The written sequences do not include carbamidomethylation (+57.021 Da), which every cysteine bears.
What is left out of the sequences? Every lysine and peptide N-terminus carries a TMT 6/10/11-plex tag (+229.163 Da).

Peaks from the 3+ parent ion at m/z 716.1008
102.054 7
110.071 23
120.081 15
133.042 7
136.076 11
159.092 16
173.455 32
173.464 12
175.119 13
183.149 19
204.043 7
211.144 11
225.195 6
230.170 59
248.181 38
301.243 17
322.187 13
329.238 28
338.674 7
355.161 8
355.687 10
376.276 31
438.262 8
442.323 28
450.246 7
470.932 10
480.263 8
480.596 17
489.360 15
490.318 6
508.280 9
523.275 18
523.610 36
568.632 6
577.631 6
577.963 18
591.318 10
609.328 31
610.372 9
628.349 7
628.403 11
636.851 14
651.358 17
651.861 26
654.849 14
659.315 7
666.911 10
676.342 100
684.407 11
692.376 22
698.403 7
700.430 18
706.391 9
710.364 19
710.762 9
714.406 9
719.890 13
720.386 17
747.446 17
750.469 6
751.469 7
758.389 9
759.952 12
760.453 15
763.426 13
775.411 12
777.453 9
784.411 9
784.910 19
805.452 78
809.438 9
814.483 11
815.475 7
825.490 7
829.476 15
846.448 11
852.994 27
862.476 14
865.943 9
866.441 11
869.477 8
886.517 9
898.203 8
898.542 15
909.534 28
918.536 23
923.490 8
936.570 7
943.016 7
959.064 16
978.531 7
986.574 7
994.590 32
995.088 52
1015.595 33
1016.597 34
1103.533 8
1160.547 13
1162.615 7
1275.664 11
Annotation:
376.276	y1
489.360	y2
747.446	y4
862.476	y5
610.372	y6^2+
666.911	y7^2+
759.952	y8^2+
852.994	y9^2+
909.534	y10^2+
329.238	b1
442.323	b2
628.403	b3
814.483	b4
700.430	b7^2+
829.476	b9^2+
301.243	a1
102.054	Imm-E
159.092	Imm-W
230.170	tag ion
760.453	y8^2+ isotope
Rank 1: VIWWLKDEEIK (near certain)
Calculated monoisotopic mass: 2145.2806 Da
Error: -0.0 ppm
Matched intensity: 24%
Source protein: Isoform 7 of Septin-4 (SEPTIN4, O43236-7)
Location: 530-540

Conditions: organism=Homo sapiens. Recorded for this sample: material: sperm from semen; clinical group: normal. Digestion of the proteins employed trypsin. Instrument = Orbitrap Fusion; fragmentation = HCD.